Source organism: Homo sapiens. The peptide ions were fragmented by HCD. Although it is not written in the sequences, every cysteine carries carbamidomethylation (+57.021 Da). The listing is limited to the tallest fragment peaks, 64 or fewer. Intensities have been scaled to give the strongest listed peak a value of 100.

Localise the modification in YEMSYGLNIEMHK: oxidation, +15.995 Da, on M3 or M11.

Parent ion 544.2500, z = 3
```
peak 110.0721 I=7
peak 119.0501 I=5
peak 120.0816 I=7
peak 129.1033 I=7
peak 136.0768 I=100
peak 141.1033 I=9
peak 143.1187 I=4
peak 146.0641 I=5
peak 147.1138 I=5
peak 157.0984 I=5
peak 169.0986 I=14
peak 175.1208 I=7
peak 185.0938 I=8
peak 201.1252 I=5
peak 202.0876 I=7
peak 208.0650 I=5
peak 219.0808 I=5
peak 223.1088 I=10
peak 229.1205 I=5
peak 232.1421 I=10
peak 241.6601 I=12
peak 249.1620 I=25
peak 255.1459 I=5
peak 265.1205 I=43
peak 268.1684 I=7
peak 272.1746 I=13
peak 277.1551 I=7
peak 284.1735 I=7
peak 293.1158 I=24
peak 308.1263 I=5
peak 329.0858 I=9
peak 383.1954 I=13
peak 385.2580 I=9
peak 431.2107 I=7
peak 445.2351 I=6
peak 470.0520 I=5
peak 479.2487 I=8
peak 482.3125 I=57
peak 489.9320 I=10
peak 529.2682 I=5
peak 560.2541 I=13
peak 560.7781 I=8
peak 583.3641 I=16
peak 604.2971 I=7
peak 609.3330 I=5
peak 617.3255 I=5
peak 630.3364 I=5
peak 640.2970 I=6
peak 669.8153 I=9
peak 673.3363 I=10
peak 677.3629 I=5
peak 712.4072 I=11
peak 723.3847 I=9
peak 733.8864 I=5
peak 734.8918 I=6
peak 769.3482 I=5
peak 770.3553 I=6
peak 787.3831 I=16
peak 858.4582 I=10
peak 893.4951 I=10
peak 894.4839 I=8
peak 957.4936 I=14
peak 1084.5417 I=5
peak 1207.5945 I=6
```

The fragment evidence, y4 at 560.2541, y6 at 787.3831 and y8 at 957.4936, agrees with M11 but not with M3. The residue carrying it is M11: YEMSYGLNIEM(+15.99)HK.

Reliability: firm
Annotated peaks: 136.08 immonium Y; 265.12 a2; 293.12 b2; 787.38 y6; 957.49 y8; 560.25 y4; 673.34 y5; 893.50 y8-CH4SO; 669.82 y11 2+; 723.38 y6-CH4SO; 479.25 y8 2+; 560.78 y9 2+; 604.30 y10 2+; 129.10 y1-H2O; 284.17 y2; 431.21 y3; 110.07 immonium H; 1207.59 y10; 770.36 y6-NH3; 147.11 y1; 308.13 int(SYG); 219.08 int(MS)